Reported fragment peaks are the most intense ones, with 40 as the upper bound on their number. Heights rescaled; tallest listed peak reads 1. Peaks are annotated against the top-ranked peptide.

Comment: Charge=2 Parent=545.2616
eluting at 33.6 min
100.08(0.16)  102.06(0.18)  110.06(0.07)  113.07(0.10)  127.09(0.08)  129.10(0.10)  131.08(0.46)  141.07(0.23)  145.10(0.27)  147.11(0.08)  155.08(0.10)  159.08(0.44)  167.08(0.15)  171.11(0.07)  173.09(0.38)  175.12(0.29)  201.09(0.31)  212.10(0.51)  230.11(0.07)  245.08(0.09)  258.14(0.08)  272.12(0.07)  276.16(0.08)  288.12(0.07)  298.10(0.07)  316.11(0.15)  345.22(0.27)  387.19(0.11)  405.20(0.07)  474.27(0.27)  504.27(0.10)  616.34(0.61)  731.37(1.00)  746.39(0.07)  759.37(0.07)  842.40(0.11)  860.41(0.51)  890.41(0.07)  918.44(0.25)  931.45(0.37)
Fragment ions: {"imm. E": 102.06, "a2": 131.08, "b2-18": 141.07, "b2": 159.08, "internal-AV": 171.11, "internal-AE-28": 173.09, "y1": 175.12, "internal-AE": 201.09, "b3-18": 212.10, "b3": 230.11, "internal-ED": 245.08, "internal-AAE": 272.12, "internal-SAE": 288.12, "internal-AED-18": 298.10, "internal-AED": 316.11, "y3": 345.22, "y4": 474.27, "y6": 616.34, "y7": 731.37, "y8-18": 842.40, "y8": 860.41, "y9": 931.45}
Ranking:
1. ASAEDAAEAVR (0.99)
Elemental formula: C43H72N14O19
Error: -1.1 ppm
Explained intensity: 76%
Bonds covered: 7 of 10
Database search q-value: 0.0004
From protein: Uncharacterized protein (D9Q98_008180, A0A9D4YSZ8)
Order taken from the database: A1-S2, A9-V10

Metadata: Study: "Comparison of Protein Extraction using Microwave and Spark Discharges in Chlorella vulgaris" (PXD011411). The sample was prepared from Chlorella vulgaris. The study compares protein extraction from the green alga Chlorella vulgaris by classical microwave treatment and by a self-developed spark discharge (plasma), and looks at protein modifications to judge which method is gentler. Proteins were recovered from the supernatant and the pellet, processed either directly after treatment or after 2 h incubation on ice. The sample: material: whole cells; treatment: spark discharge; extract: pellet; time: directly processed. For digestion, trypsin was used. Instrument and fragmentation method: Q Exactive, HCD.